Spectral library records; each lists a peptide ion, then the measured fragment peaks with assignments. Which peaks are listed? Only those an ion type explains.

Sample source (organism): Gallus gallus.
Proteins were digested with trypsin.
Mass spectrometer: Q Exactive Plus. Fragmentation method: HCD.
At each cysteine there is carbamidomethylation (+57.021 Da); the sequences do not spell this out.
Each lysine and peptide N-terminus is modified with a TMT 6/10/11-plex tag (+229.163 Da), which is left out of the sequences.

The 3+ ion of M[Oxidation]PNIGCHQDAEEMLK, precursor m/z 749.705
110.0714; I=1.00 [immonium H]
133.0434; I=0.13 [immonium C(cam)]
230.1697; I=0.72 [tag ion]
376.2749; I=0.70 [y1]
377.2043; I=0.19 [b1]
489.3587; I=0.28 [y2]
620.4031; I=0.41 [y3]
649.7957; I=0.29 [b9 2+]
694.4051; I=0.20 [b5-CH4SO]
728.3690; I=0.34 [precursor-CH4SO 3+]
740.3882; I=0.13 [b5-H2O]
854.4383; I=0.33 [b6-CH4SO]
878.4886; I=0.26 [y5]
918.4309; I=0.18 [b6]
935.9518; I=0.16 [y14 2+]
949.5179; I=0.31 [y6]
1064.5426; I=0.37 [y7]
1192.5919; I=0.15 [y8]
Probability correct: 99%